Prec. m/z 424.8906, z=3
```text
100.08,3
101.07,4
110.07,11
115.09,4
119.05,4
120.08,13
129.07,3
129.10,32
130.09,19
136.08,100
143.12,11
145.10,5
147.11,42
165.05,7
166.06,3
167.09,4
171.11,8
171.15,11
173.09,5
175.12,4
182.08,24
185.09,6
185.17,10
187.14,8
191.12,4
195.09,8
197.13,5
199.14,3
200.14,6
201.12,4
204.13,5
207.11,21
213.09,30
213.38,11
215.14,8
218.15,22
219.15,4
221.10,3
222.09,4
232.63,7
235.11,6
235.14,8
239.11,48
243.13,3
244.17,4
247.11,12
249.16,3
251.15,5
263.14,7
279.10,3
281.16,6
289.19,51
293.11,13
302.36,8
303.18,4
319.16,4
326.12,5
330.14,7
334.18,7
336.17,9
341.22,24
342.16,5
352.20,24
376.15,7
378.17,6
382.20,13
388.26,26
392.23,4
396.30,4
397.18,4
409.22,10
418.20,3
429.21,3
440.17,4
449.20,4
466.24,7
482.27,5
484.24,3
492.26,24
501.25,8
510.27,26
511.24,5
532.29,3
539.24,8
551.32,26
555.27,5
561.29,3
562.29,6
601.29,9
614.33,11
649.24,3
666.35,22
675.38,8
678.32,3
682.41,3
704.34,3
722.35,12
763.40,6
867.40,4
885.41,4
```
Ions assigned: 147.11 (y1); 218.15 (y2); 289.19 (y3); 145.10 (y3^2); 388.26 (y4); 551.32 (y5); 666.35 (y6); 763.40 (y7); 382.20 (y7^2); 239.11 (b2); 352.20 (b3); 409.22 (b4); 510.27 (b5); 722.35 (b7); 885.41 (b8); 129.10 (y1-18); 130.09 (y1-17); 200.14 (y2-18); 201.12 (y2-17); 221.10 (b2-18); 492.26 (b5-18); 704.34 (b7-18); 867.40 (b8-18); 482.27 (a5); 143.12 (int. IG-28); 171.11 (int. IG); 185.09 (int. PD-28); 213.09 (int. PD); 235.14 (int. YV-28); 251.15 (int. HI); 263.14 (int. YV); 279.10 (int. DY); 334.18 (int. YVA); 376.15 (int. PDY); 378.17 (int. DYV); 449.20 (int. DYVA); 110.07 (Imm-H); 136.08 (Imm-Y)
ID: THIGTPDYVAAK
Estimated confidence: 0.99
PTMs: none; Molecular formula: C57H89N15O18; Calculated mass: 1271.6510 Da; Share of listed intensity explained: 61%; Backbone bonds with an ion: 10 of 11; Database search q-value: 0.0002; From protein: Small ribosomal subunit protein uS5 (rpsE, Q5ZYM6); Position in protein: 146-157; Peptide ends: one end was not made by the enzyme; Stretches of unproven order: T1-H2

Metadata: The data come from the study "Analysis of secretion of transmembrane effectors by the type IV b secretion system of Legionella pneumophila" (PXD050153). This sample is of Legionella pneumophila origin. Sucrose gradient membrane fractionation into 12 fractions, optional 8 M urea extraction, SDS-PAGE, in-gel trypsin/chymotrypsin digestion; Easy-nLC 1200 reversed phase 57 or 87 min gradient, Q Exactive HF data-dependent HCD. Digestion protease: trypsin. Fragmented using HCD.